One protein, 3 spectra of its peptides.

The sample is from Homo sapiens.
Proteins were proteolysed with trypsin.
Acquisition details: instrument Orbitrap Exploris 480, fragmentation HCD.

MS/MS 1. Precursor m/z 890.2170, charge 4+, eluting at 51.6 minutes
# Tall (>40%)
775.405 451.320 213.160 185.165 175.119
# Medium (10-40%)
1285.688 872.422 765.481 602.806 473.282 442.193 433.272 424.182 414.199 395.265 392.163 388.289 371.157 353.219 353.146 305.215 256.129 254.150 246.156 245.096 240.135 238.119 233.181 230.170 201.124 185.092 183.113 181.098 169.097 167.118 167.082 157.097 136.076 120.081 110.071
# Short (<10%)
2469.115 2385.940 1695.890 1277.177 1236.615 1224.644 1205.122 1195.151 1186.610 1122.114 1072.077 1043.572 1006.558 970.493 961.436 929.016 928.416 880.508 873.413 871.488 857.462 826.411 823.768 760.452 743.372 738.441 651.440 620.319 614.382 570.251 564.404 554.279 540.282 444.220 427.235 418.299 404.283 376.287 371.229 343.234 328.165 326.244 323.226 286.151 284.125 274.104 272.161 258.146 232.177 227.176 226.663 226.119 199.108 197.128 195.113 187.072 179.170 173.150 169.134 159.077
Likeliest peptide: VIISAPSADAPM[Oxidation]FVMGVNHEK[TMTpro]YDNSLK[TMTpro] [98%]
Fragment ions:
ion	m/z
y1	451.32
y2	564.40
y3	651.44
y4	765.48
y5	880.51
y6	1043.57
y7²⁺	738.44
y9²⁺	871.49
y12²⁺	1006.56
y13²⁺	1072.08
y15²⁺	1195.15
b2	213.16
b3	326.24
b4-H2O	395.27
a2	185.17
int SAP-H2O	238.12
int ISA-H2O	254.15
int SAP	256.13
int ISA	272.16
int SAD	274.10
int DAP	284.13
int PSAD	371.16
int PM[Oxidation]F	392.16
int PSADA	442.19
H immonium	110.07
F immonium	120.08
Y immonium	136.08
intact tag	305.22

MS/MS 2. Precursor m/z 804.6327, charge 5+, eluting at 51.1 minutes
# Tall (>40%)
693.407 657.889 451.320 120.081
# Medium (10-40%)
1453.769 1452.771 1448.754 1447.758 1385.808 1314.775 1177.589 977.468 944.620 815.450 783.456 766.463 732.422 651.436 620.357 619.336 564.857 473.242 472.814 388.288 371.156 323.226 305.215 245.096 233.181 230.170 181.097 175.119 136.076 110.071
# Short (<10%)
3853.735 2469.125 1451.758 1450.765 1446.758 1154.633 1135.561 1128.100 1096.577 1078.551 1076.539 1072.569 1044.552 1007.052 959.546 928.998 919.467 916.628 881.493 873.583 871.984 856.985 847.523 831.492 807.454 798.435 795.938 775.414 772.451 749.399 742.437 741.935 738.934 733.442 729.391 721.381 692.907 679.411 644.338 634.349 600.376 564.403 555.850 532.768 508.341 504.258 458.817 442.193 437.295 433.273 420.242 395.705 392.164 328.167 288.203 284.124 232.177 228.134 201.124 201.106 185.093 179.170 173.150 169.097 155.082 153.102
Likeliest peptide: [TMTpro]-RVIISAPSADAPM[Oxidation]FVMGVNHEK[TMTpro]YDN[Deamidated]SLK[TMTpro] [90%]; or [TMTpro]-RVIISAPSADAPMFVM[Oxidation]GVNHEK[TMTpro]YDN[Deamidated]SLK[TMTpro] [5%]
The peaks do not settle the modification site.
Fragment ions under the best match:
ion	m/z
y1	451.32
y2	564.40
y3	651.44
y4	766.46
y5	881.49
y6	1044.55
y7²⁺	738.93
y9²⁺	871.98
y10²⁺	929.00
y12²⁺	1007.05
y13²⁺	1072.57
y24³⁺	1078.55
b5	873.58
b5²⁺	437.30
b6	944.62
b6²⁺	472.81
b8²⁺	564.86
b9²⁺	600.38
b10	1314.78
b10²⁺	657.89
b11	1385.81
b11²⁺	693.41
b12²⁺	741.94
b13²⁺	815.45
b8-H2O²⁺	555.85
a6	916.63
int AP	169.10
int PS	185.09
int IS	201.12
int PM[Oxidation]	245.10
int DAP	284.12
int PSAD	371.16
int PM[Oxidation]F	392.16
int PSADA	442.19
H immonium	110.07
F immonium	120.08
Y immonium	136.08
intact tag	305.22
b12²⁺ M+1	742.44

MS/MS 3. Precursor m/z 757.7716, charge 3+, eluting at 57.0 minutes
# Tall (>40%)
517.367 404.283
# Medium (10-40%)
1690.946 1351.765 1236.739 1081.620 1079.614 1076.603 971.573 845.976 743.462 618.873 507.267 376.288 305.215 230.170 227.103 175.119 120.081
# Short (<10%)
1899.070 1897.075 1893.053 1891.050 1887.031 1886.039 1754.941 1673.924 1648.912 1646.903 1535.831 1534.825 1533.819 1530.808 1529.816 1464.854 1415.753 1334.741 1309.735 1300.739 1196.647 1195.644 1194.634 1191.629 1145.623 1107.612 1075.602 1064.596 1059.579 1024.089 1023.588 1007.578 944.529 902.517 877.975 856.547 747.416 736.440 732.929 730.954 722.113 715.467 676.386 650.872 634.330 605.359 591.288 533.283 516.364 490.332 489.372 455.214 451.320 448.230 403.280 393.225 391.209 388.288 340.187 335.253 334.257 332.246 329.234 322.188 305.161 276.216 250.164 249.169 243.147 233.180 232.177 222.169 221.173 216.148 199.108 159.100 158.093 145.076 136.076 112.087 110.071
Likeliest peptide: [TMTpro]-VIPELN[Deamidated]GK[TMTpro]LTGM[Oxidation]AFR [99%]
Fragment ions:
ion	m/z
y1	175.12
y2	322.19
y3	393.23
y9	1300.74
y9²⁺	650.87
y10	1415.75
y13	1754.94
y13²⁺	877.98
b1	404.28
b2	517.37
b4	743.46
b5	856.55
b6	971.57
b8²⁺	730.95
y1-NH3	158.09
y2-NH3	305.16
y5-CH4SO	533.28
y6-CH4SO	634.33
y7-CH4SO	747.42
y9-CH4SO	1236.74
y9-CH4SO²⁺	618.87
y10-CH4SO	1351.77
y11-CH4SO	1464.85
y13-CH4SO	1690.95
y13-CH4SO²⁺	845.98
a1	376.29
a2	489.37
a4	715.47
precursor-CH4SO³⁺	736.44
int IPE	340.19
int PELN[Deamidated]	455.21
int N[Deamidated]GK[TMTpro]	605.36
R-NH3 immonium	112.09
F immonium	120.08
intact tag	305.22

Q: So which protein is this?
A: Glyceraldehyde-3-phosphate dehydrogenase (GAPDH, P04406).

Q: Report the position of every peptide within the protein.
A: RVIISAPSADAPMFVMGVNHEKYDNSLK (118-145), VIISAPSADAPMFVMGVNHEKYDNSLK (119-145), VIPELNGKLTGMAFR (220-234).

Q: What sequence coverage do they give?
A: 13% of the protein: 43 of 335 residues.